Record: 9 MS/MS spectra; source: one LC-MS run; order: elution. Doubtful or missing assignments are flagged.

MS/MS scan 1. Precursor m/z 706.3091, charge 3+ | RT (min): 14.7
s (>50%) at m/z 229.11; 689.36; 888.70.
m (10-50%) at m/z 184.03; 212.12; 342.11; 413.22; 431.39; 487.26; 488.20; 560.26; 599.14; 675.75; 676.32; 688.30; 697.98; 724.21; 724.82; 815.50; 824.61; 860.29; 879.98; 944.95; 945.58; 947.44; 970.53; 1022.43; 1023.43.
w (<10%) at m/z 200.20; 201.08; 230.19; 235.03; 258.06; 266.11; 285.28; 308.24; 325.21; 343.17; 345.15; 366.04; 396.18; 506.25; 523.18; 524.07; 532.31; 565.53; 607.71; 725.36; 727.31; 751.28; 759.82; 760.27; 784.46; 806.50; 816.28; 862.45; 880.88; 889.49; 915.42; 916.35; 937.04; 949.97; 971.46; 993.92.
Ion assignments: 487.26 [y4]; 784.46 [y6 +C[Carbamidomethyl]H]; 970.53 [y8 +GE]; 675.75 [y11 2+ +HQN[Deamidated]]; 724.21 [y12 2+ +P]; 760.27 [y13 2+ +A]; 824.61 [y14 2+ +E]; 860.29 [y15 2+ +A]; 888.70 [y16 2+ +G]; 944.95 [y17 2+ +L]; 229.11 [b2 +NN]; 342.11 [b3 +L]; 599.14 [b6 +GAE]; 258.06 [y2-H2O]; 212.12 [b2-NH3]; 325.21 [b3-NH3]; 201.08 [a2]; 488.20 [y4 isotope]; 971.46 [y8 isotope]
Top hit: NNLGAEAPHQN[Deamidated]GEC[Carbamidomethyl]HPNEK
Confidence: high, 95%
Next best: none found
Error: +1.2 ppm
Order taken from the database: H9-N11, G12-E13, C14-H15, P16-K19

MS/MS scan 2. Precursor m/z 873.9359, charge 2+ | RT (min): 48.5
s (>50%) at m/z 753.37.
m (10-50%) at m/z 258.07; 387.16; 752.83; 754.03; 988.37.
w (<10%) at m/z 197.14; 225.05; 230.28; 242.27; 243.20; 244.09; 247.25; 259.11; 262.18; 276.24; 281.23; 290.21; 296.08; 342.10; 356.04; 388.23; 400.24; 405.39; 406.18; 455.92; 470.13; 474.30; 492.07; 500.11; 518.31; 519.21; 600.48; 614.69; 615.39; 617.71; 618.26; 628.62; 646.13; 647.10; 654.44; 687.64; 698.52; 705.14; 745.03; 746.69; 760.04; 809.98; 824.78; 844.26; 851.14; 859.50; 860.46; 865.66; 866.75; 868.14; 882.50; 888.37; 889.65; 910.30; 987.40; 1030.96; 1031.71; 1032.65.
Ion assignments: 276.24 [y2 +EK]; 405.39 [y3 +E]; 518.31 [y4 +I]; 746.69 [y6 +EV]; 859.50 [y7 +L]; 1031.71 [y9 +GD]; 752.83 [y13 2+]; 242.27 [b2 +KL]; 628.62 [b5 +PC[Carbamidomethyl]E]; 698.52 [b6-NH3]; 387.16 [y3-H2O or b7 2+]; 860.46 [y7 isotope]; 1032.65 [y9 isotope]
Top hit: KLPC[Carbamidomethyl]ESGDLEVIEEK via the M+1 peak
Confidence: very high, 99%
Next best: none found
Order taken from the database: K1-L2, P3-E5, G7-D8, E10-V11, E14-K15

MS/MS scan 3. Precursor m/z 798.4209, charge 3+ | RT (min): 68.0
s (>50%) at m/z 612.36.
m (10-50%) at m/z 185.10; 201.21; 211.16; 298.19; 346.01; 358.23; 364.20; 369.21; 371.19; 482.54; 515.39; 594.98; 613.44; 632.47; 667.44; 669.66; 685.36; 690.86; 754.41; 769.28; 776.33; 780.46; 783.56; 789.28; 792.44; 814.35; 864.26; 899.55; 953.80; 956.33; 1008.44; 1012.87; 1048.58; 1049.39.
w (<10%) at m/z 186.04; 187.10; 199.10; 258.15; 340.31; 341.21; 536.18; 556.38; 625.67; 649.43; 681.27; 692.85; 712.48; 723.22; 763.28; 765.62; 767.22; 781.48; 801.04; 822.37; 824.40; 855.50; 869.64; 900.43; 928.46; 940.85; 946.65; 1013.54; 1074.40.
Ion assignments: 515.39 [y5]; 258.15 [y5 2+]; 612.36 [y6 +P]; 364.20 [y7 2+ +D]; 824.40 [y8 +P]; 625.67 [y12 2+]; 669.66 [y13 2+ +S]; 956.33 [y18 2+]; 1048.58 [y20 2+ +AL]; 185.10 [b2 +SP]; 298.19 [b3 +L]; 369.21 [b4 +A]; 692.85 [b13 2+]; 712.48 [b14-H2O 2+]; 776.33 [b15-H2O 2+]; 792.44 [parent-H2O 3+]; 613.44 [y6 isotope]
Top hit: SPLALLAQ[Deamidated]TC[Carbamidomethyl]SQIGKPDPPPSSK
Confidence: very low, 35%
Next best: SPLALLAQTC[Carbamidomethyl]SQIGKPDPPPSSK via the M+1 peak [very low, 30%]; SPLALLAQTC[Carbamidomethyl]SQ[Deamidated]IGKPDPPPSSK [very low, 25%]

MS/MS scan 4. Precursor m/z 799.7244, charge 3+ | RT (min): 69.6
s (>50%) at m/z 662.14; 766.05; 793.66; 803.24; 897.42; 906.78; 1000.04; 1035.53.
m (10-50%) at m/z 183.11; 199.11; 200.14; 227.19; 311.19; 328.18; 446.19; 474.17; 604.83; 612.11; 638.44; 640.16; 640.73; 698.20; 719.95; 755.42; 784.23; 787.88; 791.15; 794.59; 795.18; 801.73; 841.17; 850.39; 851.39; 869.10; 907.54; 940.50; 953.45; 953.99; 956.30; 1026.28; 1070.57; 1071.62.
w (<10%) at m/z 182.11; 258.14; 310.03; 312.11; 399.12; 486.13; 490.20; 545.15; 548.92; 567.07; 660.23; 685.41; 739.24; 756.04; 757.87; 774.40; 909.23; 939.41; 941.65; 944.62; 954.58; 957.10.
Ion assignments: 638.44 [y5]; 662.14 [y11 2+]; 719.95 [y12 2+ +D]; 841.17 [y14 2+ +NE]; 906.78 [y15 2+ +M]; 956.30 [y16 2+ +V]; 1000.04 [y17 2+ +S]; 1035.53 [y18 2+ +A]; 766.05 [y20 3+ +PE]; 199.11 [b2 +TP]; 328.18 [b3 +E]; 399.12 [b4 +A]; 486.13 [b5 +S]; 310.03 [b3-H2O]; 793.66 [parent-H2O 3+]
Top hit: TPEASVMNEDPISN[Deamidated]LC[Carbamidomethyl]RPPLR
Confidence: high, 85%
Next best: none found
Error: +2.1 ppm
Order taken from the database: N8-E9, P11-C16, R17-R21

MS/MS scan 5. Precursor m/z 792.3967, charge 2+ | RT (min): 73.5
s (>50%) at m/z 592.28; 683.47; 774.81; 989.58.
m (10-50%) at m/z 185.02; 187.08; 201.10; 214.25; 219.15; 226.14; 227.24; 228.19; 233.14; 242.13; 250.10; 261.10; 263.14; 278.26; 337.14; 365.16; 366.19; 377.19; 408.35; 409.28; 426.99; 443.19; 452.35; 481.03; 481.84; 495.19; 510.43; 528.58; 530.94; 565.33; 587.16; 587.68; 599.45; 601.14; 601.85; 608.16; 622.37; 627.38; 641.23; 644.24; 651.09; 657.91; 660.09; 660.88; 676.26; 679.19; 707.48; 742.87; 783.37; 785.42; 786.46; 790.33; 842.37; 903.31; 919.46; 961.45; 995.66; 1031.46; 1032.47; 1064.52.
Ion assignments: 219.15 [y2 +VT]; 679.19 [y12 2+]; 707.48 [y13 2+ +G]; 228.19 [b3 +VAG]; 365.16 [b4 +H]; 452.35 [b5 +S]; 565.33 [b6 +L]; 622.37 [b7 +G]; 785.42 [b8 +Y]; 842.37 [b9 +G]; 989.58 [b10 +F]; 601.85 [b12 2+ +VN]; 683.47 [b13 2+ +Y]; 783.37 [parent-H2O 2+]
Top hit: VAGHSLGYGFVNYVT
Confidence: very high, 99%
Next best: none found
Error: +0.5 ppm
Order taken from the database: V1-A2, V11-N12, V14-T15

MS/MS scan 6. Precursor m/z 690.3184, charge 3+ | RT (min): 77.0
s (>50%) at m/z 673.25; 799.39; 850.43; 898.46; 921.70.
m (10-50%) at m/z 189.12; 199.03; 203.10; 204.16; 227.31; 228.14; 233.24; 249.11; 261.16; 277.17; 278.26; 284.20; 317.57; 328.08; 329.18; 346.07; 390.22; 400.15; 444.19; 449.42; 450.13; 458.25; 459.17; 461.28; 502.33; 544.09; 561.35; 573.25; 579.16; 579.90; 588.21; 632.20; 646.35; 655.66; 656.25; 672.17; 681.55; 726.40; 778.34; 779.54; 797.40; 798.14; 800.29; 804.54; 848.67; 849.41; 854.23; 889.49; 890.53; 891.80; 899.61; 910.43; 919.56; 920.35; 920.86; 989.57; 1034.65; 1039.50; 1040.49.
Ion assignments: 450.13 [y4]; 579.16 [y5 +E]; 726.40 [y6 +F]; 797.40 [y7 +A]; 910.43 [y8 +L]; 1039.50 [y9 +E]; 920.86 [y16 2+]; 228.14 [b2 +RA]; 458.25 [b4 +TE]; 573.25 [b5 +D]; 799.39 [b7 +PE]; 400.15 [b7 2+]; 898.46 [b8 +V]; 579.90 [b10 2+ +ME]; 672.17 [b12 2+ +LA]; 800.29 [b7 isotope]; 899.61 [b8 isotope]; 1040.49 [y9 isotope]
Top hit: RATEDPEVMELAFEGMDK via the M+1 peak
Confidence: very high, 99%
Next best: none found
Order taken from the database: R1-A2, T3-E4, P6-E7, G15-K18

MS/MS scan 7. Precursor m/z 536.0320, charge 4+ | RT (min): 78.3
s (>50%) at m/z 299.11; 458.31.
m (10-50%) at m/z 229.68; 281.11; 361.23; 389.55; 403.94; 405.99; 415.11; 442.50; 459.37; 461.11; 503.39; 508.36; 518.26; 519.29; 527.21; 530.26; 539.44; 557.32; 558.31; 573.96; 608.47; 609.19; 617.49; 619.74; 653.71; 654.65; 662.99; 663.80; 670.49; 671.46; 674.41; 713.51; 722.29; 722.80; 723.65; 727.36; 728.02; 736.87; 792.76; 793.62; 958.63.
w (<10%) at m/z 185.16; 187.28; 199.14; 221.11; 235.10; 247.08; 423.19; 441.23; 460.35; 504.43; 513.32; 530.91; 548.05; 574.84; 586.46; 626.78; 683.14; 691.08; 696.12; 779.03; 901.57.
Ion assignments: 361.23 [y2 +WR]; 458.31 [y3 +P]; 229.68 [y3 2+]; 557.32 [y4 +V]; 670.49 [y5 +L]; 793.62 [y13 2+]; 586.46 [y15 3+ +GN]; 403.94 [b7 2+]; 619.74 [b11 2+]; 662.99 [b12 2+ +S]; 441.23 [y3-NH3]; 901.57 [b8-H2O]; 442.50 [b12 3+ or b4]; 459.37 [y3 isotope]; 558.31 [y4 isotope]; 671.46 [y5 isotope]
Top hit: LRN[Deamidated]GNLHISAC[Carbamidomethyl]SFLVPWR
Confidence: moderate, 70%
Next best: LRNGN[Deamidated]LHISAC[Carbamidomethyl]SFLVPWR [very low, 20%]

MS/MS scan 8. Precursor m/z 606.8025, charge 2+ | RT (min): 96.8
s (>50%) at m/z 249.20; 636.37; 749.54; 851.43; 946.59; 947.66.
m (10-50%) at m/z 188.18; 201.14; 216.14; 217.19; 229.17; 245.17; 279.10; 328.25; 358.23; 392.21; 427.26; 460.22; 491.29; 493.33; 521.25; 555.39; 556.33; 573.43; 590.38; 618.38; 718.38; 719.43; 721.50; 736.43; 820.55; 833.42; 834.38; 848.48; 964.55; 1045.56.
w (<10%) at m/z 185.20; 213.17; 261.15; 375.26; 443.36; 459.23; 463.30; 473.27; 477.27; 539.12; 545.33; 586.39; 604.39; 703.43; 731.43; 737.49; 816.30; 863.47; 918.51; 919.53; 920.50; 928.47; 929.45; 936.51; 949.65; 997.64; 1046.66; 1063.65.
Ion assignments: 249.20 [y2 +VM]; 477.27 [y4 +DL]; 997.64 [y8]; 216.14 [b2 +NT]; 460.22 [b4 +PF]; 573.43 [b5 +L]; 736.43 [b6 +Y]; 851.43 [b7 +D]; 964.55 [b8 +L]; 1063.65 [b9 +V]; 459.23 [y4-H2O]; 443.36 [b4-NH3]; 555.39 [b5-H2O]; 718.38 [b6-H2O]; 833.42 [b7-H2O]; 946.59 [b8-H2O]; 1045.56 [b9-H2O]; 188.18 [a2]; 545.33 [a5]; 936.51 [a8]; 1046.66 [b9-H2O isotope]
Top hit: NTPFLYDLVM
Confidence: very high, 99%
Next best: none found
Error: +0.7 ppm
Order taken from the database: N1-T2, P3-F4

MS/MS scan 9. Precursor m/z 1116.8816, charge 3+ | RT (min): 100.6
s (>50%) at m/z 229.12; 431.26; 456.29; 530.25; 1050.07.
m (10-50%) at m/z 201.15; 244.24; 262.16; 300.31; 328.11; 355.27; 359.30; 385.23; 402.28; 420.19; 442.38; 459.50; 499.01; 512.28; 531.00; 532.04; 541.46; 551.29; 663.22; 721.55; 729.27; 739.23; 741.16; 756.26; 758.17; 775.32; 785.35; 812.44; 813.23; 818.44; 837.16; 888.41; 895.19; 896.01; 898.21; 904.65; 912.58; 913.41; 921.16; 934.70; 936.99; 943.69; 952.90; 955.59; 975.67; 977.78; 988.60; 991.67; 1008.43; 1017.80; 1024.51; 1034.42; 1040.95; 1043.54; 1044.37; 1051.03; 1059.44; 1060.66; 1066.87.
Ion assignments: 420.19 [y3 +C[Carbamidomethyl]LK]; 775.32 [y6 +LEI]; 912.58 [y7 +H]; 1024.51 [y19 2+]; 300.31 [b3 +SDP]; 431.26 [b4 +M]; 530.25 [b5 +V]; 818.44 [b7 +QC[Carbamidomethyl]]; 1034.42 [b19 2+]; 402.28 [y3-H2O]; 512.28 [b5-H2O]; 904.65 [b16-H2O 2+]; 1060.66 [b20-H2O 2+]
Top hit: SDPMVQC[Carbamidomethyl]IIEESGEHIIAGAGELHLEIC[Carbamidomethyl]LK
Confidence: high, 85%
Next best: none found
Error: +0.9 ppm
Order taken from the database: S1-P3, Q6-C7, I8-E11, S12-G19, A20-L23, L25-I27, C28-K30

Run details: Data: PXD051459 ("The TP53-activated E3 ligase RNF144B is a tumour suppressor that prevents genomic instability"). The material is from Mus musculus. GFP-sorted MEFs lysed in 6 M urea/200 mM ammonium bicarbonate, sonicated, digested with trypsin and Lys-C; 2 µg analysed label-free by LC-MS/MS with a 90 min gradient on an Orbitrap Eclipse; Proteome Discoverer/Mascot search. Sample conditions: material: oncogene-expressing (E1A, HRas G12V) mouse embryonic fibroblasts; genotype: Rnf144b knockdown (shRNA); medium: DMEM with 10% FBS. Protein cleavage by trypsin. Acquired on Orbitrap Eclipse with HCD. Expect fragment mass errors of up to 0.5 m/z.